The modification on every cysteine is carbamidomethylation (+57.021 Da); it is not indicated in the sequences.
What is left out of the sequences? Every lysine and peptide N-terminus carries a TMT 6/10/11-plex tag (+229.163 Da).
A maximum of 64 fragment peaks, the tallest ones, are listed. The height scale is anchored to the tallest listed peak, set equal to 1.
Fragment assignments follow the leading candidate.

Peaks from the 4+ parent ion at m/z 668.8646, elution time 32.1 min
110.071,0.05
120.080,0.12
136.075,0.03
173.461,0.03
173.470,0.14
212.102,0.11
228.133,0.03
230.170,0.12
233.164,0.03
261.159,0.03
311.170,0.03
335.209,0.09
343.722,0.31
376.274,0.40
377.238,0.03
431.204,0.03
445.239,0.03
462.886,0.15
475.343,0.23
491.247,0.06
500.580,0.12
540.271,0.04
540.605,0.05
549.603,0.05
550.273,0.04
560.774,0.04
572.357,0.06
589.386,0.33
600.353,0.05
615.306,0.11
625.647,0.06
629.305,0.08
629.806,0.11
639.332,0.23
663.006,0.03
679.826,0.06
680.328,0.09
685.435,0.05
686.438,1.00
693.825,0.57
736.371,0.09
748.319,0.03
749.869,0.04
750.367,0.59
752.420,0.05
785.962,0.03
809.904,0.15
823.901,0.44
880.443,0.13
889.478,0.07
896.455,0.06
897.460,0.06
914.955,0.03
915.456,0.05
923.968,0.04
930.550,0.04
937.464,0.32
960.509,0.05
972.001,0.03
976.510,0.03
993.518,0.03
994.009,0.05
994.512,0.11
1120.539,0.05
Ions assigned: {"376.274": "y1 +K", "475.343": "y2 +V", "589.386": "y3 +N", "686.438": "y4 +P", "343.722": "y4^2", "377.238": "b1 +F", "639.332": "b3 +FD", "752.420": "b4 +L", "889.478": "b5 +H", "445.239": "b5^2", "960.509": "b6 +A", "1120.539": "b7 +C", "560.774": "b7^2", "629.305": "b8^2 +H", "693.825": "b9^2 +E", "462.886": "b9^3", "750.367": "b10^2 +L", "500.580": "b10^3", "823.901": "b11^2 +F", "549.603": "b11^3", "880.443": "b12^2 +L", "937.464": "b13^2 +N", "994.009": "b14^2 +L", "663.006": "b14^3", "572.357": "y3-17", "335.209": "y4-17^2", "212.102": "internal-PN", "228.133": "internal-LN", "233.164": "internal-LF-28", "261.159": "internal-LF", "311.170": "internal-PNV", "110.071": "immonium H", "120.080": "immonium F", "230.170": "whole tag", "629.806": "b8^2 13C", "994.512": "b14^2 13C"}
Peptide: FFDLHACHELFLNLPNVK
Estimated probability: 99%
Modified residues: only the fixed ones
Molecular formula: C120[13C]8H192N28[15N]2O30S
Calculated mass: 2671.4350 Da
Share of listed intensity explained: 80%
Bonds covered: 16 of 17
Protein: RNA splicing factor PRP9-like protein (CTHT_0027610, G0S767)
Location: 134-151
Species: Chaetomium thermophilum
Precursor neutral mass: 2671.429 Da
Residues the ladder does not order: F2-D3

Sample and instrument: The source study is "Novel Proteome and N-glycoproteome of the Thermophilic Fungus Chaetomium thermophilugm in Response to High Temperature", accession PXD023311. Origin (species): Thermochaetoides thermophila. Experimental condition: strain: CGMCC 3.17990; material: mycelium; medium: CCM medium; time: 3 days growth; temperature: 30, 50 and 55 °C mixed in one TMT set; fraction: 3. The protease used was trypsin. Tandem mass spectra were obtained on Q Exactive Plus by means of HCD fragmentation.